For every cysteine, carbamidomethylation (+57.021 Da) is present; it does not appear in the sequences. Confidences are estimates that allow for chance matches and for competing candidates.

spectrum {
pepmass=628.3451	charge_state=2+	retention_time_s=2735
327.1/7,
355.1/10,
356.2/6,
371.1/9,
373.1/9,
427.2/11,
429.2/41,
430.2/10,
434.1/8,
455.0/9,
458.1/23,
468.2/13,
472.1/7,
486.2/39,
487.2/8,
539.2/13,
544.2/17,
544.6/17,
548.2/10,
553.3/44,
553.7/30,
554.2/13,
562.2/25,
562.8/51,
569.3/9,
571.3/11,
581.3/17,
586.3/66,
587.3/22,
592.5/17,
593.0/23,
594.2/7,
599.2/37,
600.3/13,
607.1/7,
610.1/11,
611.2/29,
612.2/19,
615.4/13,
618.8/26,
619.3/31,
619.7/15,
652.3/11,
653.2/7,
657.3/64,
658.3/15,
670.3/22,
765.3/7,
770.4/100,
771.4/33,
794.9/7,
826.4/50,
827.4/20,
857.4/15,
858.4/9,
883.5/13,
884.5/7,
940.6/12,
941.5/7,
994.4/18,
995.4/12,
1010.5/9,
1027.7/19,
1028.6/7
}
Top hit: MPSGIIAPAATAR (near certain)
Molecular formula: C54H94N16O16S
Theoretical neutral mass: 1254.6754 Da
Precursor error: +0.2 ppm
Cleavages seen: 8 of 12
Residues the ladder does not order: P8-T11, A12-R13
Fragment assignments: y8 at 770.4 | y6 at 586.3 | y7 at 657.3 | y12++ at 562.8 | b5 at 486.2 | b6 at 599.2 | y8 M+1 at 771.4 | p-H2O++ at 619.3 | a5 at 458.1 | b7 at 670.3 | y6 M+1 at 587.3 | y11 at 1027.7 | b6-H2O at 581.3 | y7 M+1 at 658.3 | y9 at 883.5 | b5-H2O at 468.2 | b6 M+1 at 600.3 | y10 at 940.6 | b7-H2O at 652.3 | a6 at 571.3 | b4-H2O at 355.1 | b11 at 1010.5 | b4 at 373.1 | y6-NH3 at 569.3 | b5 M+1 at 487.2 | y10 M+1 at 941.5 | y11 M+1 at 1028.6 | y9 M+1 at 884.5

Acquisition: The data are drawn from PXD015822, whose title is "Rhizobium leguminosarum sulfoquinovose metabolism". Derived from Rhizobium cf. leguminosarum. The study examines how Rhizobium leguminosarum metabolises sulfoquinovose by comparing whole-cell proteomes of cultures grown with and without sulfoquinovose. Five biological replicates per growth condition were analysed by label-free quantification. Sample conditions: material: whole cell lysate; treatment: sulfoquinovose. The peptides come from proteins digested with trypsin. Spectra were recorded on LTQ Orbitrap Elite using CID fragmentation. Expect fragment mass errors of up to 0.5 m/z.